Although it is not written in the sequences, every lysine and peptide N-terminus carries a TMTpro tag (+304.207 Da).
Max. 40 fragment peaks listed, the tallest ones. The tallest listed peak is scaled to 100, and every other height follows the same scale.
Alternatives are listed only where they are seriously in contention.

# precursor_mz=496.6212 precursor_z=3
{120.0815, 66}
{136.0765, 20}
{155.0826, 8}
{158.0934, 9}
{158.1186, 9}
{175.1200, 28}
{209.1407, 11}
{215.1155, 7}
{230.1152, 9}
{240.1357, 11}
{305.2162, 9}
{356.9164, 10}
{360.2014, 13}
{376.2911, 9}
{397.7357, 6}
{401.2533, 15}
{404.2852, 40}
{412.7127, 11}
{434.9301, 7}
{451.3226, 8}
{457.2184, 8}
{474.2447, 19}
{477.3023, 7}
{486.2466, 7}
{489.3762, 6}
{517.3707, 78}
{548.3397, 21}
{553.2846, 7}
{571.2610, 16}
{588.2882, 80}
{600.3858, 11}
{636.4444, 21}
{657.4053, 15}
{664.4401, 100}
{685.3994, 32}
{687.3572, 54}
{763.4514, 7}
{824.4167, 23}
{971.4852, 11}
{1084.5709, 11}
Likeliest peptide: VLFHVNNGAGR [99%]
PTMs: only the fixed ones | Chemical formula: C60[13C]7H107N19[15N]2O17 | Theoretical neutral mass: 1486.8329 Da | Mass error: +5.9 ppm | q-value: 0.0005 | Protein: Laminin subunit alpha-1 (Lama1, P19137) | Taxon: Mus musculus | Order taken from the database: G8-G10
Peak assignments: {"imm F": 120.0815, "y1-NH3": 158.0934, "y1": 175.1200, "y2-NH3": 215.1155, "whole tag": 305.2162, "y4": 360.2014, "a1": 376.2911, "b4(2+)": 401.2533, "b1": 404.2852, "y8(2+)": 412.7127, "y5-NH3": 457.2184, "y5": 474.2447, "y9(2+)": 486.2466, "a2": 489.3762, "b2": 517.3707, "y6-NH3": 571.2610, "y6": 588.2882, "a3": 636.4444, "b3": 664.4401, "y7": 687.3572, "y8": 824.4167, "y9": 971.4852, "y10": 1084.5709}

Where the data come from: Organism(s): Mus musculus. Experimental condition: run type: fraction series; material: hippocampus; fraction: 20. The protease here was trypsin. MS instrument: Orbitrap Exploris 480 | fragmentation: HCD.